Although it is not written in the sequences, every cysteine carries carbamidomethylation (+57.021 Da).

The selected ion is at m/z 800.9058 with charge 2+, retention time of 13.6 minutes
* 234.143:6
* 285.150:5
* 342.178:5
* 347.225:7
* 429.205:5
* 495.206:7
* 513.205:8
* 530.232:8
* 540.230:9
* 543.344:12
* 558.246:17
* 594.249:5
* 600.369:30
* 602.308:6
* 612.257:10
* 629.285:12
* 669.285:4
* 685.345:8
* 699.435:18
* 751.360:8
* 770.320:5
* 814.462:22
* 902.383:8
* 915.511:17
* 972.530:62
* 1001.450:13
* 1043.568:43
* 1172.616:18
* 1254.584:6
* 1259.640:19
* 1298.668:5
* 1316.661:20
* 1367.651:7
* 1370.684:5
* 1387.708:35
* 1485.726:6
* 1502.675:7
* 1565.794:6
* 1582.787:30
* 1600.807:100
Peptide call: VNAGSEAGTDVGPVISK
Confidence: very high
Other possibilities: none found
Mods: none | Formula: C67H113N19O26 | Monoisotopic mass: 1599.8104 Da | Precursor error: -8.3 ppm | Explained intensity: 86% | Backbone bonds with an ion: 13 of 16 | Neutral mass: 1599.797 Da
Peak labels: y2 234.143; b3 285.150; b4 342.178; y3 347.225; b5 429.205; b6-H2O 540.230; y5 543.344; b6 558.246; y6 600.369; b7-NH3 612.257; b7 629.285; b8-NH3 669.285; y15-H2O 2+ 685.345; y7 699.435; b9-NH3 770.320; y8 814.462; b10 902.383; y9 915.511; y10 972.530; b11 1001.450; y11 1043.568; y12 1172.616; b14 1254.584; y13 1259.640; y14-H2O 1298.668; y14 1316.661; b15 1367.651; y15-NH3 1370.684; y15 1387.708; precursor 1600.807

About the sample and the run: Enzyme used for proteolysis: trypsin. Source instrument: timsTOF Pro.